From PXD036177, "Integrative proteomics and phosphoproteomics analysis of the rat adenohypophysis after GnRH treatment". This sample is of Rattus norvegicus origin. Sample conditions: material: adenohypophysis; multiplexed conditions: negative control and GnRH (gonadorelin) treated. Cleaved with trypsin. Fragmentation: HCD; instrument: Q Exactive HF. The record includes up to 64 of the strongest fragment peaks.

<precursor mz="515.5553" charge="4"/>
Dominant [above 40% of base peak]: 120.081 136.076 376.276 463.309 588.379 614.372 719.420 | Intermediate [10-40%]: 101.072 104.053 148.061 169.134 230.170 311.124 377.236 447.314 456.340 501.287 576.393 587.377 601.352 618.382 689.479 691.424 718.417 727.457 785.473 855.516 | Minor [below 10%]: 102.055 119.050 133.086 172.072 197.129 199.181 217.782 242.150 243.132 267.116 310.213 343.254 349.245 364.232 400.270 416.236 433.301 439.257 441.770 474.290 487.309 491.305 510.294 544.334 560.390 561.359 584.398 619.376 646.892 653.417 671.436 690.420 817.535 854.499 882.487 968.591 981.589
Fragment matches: 376.276 y1, 447.314 y2, 561.359 y3, 618.382 y4, 343.254 b1, 456.340 b2, 584.398 b3, 671.436 b4, 785.473 b5, 981.589 b7, 544.334 y3-NH3, 601.352 y4-NH3, 653.417 b4-H2O, 310.213 internal PVL, 439.257 internal PVLE, 510.294 internal PVLEA, 101.072 immonium Q, 102.055 immonium E, 120.081 immonium F, 230.170 whole tag
Sequence: [TMT6plex]-LLQSNPVLEAFGNAK[TMT6plex], 99%
PTMs: a TMT 6/10/11-plex tag on the N-terminus and a TMT 6/10/11-plex tag on K15
Calculated mass: 2058.1879 Da
Matched intensity: 25%
Cleavages seen: 10 of 14
Stretches of unproven order: P6-V7, L8-F11
Probable co-eluting peptide: [TMT6plex]-VGDIIQIISK[TMT6plex] (3+), giving 463.309 y2, 501.287 b3, 576.393 y3, 614.372 b4, 689.479 y4, 727.457 b5, 817.535 y5, 855.516 b6